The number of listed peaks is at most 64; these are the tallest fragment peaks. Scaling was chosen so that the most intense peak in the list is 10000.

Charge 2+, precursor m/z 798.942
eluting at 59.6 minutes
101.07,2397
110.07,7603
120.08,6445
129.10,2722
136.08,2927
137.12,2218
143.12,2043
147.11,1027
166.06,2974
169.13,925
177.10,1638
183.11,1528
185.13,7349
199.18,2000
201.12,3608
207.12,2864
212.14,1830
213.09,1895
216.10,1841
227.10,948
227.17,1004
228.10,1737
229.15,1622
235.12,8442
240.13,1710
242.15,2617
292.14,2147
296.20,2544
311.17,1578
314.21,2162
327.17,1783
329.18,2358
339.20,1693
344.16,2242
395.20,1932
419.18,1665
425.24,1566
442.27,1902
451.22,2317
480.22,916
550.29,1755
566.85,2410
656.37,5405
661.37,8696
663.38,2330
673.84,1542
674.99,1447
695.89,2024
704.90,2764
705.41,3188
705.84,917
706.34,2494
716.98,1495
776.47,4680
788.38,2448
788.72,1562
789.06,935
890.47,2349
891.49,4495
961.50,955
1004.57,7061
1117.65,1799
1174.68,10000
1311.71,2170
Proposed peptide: TSPHGILDILVHER[Label:13C(6)15N(4)] (99%)
Formula: C64[13C]6H115N17[15N]4O21; Calculated mass: 1595.8659 Da; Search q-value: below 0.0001; Source protein: Protein ELYS (AHCTF1, Q8WYP5); Location: 440-453; Measured neutral mass: 1595.869 Da; Stretches of unproven order: T1-S2, H12-E13
Marked peaks:
m/z 110.07: immonium H
m/z 185.13: y1
m/z 292.14: int PHG
m/z 451.22: y3
m/z 480.22: b5
m/z 550.29: y4
m/z 656.37: y11^2
m/z 663.38: y5
m/z 695.89: y12-H2O^2
m/z 704.90: y12^2
m/z 776.47: y6
m/z 891.49: y7
m/z 1004.57: y8
m/z 1117.65: y9
m/z 1174.68: y10

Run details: Derived from Homo sapiens. Sample conditions: strain: HEK293T; material: nuclear extract pull-down; extract: mononucleosome pull-down, in-gel digest; bait: H2AK119ub1 mononucleosome and unmodified H2A mononucleosome mixed. Protein digestion was performed with trypsin. Acquisition details: instrument Q Exactive, fragmentation HCD.